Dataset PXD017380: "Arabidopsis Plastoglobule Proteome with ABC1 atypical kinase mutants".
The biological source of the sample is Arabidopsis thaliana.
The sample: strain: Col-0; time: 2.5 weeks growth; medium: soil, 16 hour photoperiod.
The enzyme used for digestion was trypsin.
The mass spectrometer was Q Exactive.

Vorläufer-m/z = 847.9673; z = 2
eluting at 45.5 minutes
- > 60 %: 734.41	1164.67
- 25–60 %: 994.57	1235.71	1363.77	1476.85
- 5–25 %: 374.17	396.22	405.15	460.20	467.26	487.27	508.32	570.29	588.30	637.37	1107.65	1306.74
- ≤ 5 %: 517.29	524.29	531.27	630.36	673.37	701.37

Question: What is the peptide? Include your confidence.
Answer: AM[Oxidation]LGAAGIFIPEFLTK
Assignment confidence: confident

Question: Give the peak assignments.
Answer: y4 at 508.32, y6 at 734.41, y8 at 994.57, y9 at 1107.65, y10 at 1164.67, y11 at 1235.71, y12 at 1306.74, y13 at 1363.77, y14 at 1476.85, b8 at 701.37, b6-CH4SO at 467.26, b7-CH4SO at 524.29, b8-CH4SO at 637.37, a8 at 673.37, PEF internal at 374.17

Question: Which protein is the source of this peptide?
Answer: Photosystem I chlorophyll a/b-binding protein 2, chloroplastic (LHCA2, Q9SYW8), residues 101 to 116 (other genes whose proteins hold it: 1).

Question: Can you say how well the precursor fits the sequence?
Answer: The m/z should be 847.9629 in theory, so the error is +5.1 ppm.

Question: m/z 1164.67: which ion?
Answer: Ion y10 is the peak at m/z 1164.67: the last 10 residues (GIFIPEFLTK), charge 1+.

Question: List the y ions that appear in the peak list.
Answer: y4, y6, y8, y9, y10, y11, y12, y13 and y14.